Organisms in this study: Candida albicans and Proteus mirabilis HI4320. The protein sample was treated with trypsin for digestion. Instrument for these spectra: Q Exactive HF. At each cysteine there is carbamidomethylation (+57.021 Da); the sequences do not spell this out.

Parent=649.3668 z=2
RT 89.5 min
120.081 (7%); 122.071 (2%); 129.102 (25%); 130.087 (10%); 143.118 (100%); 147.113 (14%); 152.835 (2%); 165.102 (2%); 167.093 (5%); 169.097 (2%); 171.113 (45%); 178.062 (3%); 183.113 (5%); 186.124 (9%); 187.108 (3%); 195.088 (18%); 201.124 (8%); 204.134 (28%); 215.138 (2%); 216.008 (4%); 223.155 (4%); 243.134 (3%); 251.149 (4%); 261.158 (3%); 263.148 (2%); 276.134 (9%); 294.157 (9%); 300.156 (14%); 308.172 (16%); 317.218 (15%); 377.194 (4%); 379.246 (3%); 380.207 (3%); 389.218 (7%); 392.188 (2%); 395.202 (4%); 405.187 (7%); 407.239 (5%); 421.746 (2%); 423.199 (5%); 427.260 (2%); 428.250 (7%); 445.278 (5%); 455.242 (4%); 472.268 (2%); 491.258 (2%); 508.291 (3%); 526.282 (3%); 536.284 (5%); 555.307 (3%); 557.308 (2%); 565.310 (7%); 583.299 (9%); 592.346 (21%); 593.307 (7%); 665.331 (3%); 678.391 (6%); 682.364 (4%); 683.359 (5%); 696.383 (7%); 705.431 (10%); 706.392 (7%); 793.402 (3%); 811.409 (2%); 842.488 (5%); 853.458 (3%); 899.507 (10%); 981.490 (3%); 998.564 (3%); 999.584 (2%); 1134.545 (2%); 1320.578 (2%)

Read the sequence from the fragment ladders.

Charge 2+ and m/z 649.3668 put the neutral mass of the precursor at 1296.719 Da.

Here is the y series, read from the C-terminus and starting from water plus a proton (19.018):
y1 147.113: +128.095 = K
y2 204.134: +57.021 = G
y3 317.218: +113.084 = L/I
y4 445.278: +128.060 = Q
y5 592.346: +147.068 = F
y6 705.431: +113.085 = L/I
y7 842.488: +137.057 = H
y8 899.507: +57.019 = G
Gap from the last y ion to MH+: 398.22 = a gap of unknown composition

Take a proton (1.007) as the start and read the b series from the N-terminus:
b2 171.113: +170.106 = a mass that would fit A + V, or G + L/I
b3 300.156: +129.043 = E
b? 593.307: +293.151 = a mass that would fit H + R
b? 706.392: +113.085 = L/I
b? 853.458: +147.066 = F

From b 300.156, y 899.507 and the neutral mass: 99.07 = V

Putting the steps together: [170.106]EVGHLFQLGK. This is not a full sequence. Leu and Ile weigh the same, so both are written L.

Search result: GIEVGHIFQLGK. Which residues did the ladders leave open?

The gap of 170.106 is GI, calculated 170.106.
Total: 1296.719 Da calculated, 1296.719 Da from the precursor.

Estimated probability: 99%
Ion assignments: 120.081 = imm F, 129.102 = y1-H2O, 130.087 = y1-NH3, 143.118 = a2, 147.113 = y1, 167.093 = GH-CO internal, 171.113 = b2, 186.124 = y2-H2O, 187.108 = y2-NH3, 195.088 = GH internal, 204.134 = y2, 215.138 = IE-CO internal, 223.155 = HI-CO internal, 243.134 = IE internal, 251.149 = HI internal, 261.158 = IF internal, 276.134 = FQ internal, 294.157 = VGH internal, 300.156 = b3, 308.172 = GHI internal, 317.218 = y3, 389.218 = IFQ internal, 407.239 = VGHI internal, 421.746 = y7^2+, 423.199 = EVGH internal, 428.250 = y4-NH3, 445.278 = y4, 455.242 = GHIF internal, 491.258 = b9^2+, 555.307 = y10-H2O^2+, 565.310 = a6, 592.346 = y5, 593.307 = b6, 678.391 = a7, 705.431 = y6, 706.392 = b7, 842.488 = y7, 853.458 = b8, 899.507 = y8